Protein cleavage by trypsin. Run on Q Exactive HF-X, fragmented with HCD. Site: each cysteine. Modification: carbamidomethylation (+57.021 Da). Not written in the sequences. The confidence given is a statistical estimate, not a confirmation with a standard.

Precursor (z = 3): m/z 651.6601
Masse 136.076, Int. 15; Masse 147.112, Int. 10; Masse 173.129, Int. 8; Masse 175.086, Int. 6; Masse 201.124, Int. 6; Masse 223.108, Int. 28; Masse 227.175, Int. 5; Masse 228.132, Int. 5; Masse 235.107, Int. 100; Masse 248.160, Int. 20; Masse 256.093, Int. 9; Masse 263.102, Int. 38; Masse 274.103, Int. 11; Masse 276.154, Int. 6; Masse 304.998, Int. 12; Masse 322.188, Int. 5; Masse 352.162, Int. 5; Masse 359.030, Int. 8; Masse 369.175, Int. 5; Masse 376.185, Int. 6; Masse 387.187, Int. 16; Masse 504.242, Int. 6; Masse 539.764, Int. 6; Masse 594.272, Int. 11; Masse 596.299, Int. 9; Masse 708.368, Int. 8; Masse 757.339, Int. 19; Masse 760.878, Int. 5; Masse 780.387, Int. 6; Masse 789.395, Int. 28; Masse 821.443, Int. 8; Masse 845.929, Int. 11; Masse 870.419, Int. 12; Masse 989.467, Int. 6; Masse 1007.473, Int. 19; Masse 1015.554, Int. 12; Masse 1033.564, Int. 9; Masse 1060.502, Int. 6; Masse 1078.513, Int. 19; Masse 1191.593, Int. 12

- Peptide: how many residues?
  18 residues in total.

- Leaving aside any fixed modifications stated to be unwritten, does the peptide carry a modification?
  No, none.

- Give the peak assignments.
  immonium Y (136.076), y1+ (147.112), internal IL (227.175), a2+ (235.107), y2+ (248.160), internal GSE-H2O (256.093), b2+ (263.102), internal GSE (274.103), internal LAH (322.188), b3+ (376.185), internal IGSE (387.187), y9++ (504.242), y10++ (539.764), y6+ (594.272), y11++ (596.299), y13-H2O++ (708.368), y7+ (757.339), y14++ (760.878), y15-H2O++ (780.387), y15++ (789.395), y16++ (845.929), y8+ (870.419), y9-H2O+ (989.467), y9+ (1007.473), y10-H2O+ (1060.502), y10+ (1078.513), y11+ (1191.593)

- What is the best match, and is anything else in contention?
  DFIGSEILAHIYSSGDTK
Estimated confidence: firm
Close rivals: -

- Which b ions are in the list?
  b2 and b3.

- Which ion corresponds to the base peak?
  You are looking at a2+ at m/z 235.107, which corresponds to the first 2 residues (DF), charge 1+, minus CO.

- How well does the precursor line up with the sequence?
  The error is +2.9 ppm, given a calculated m/z of 651.6582.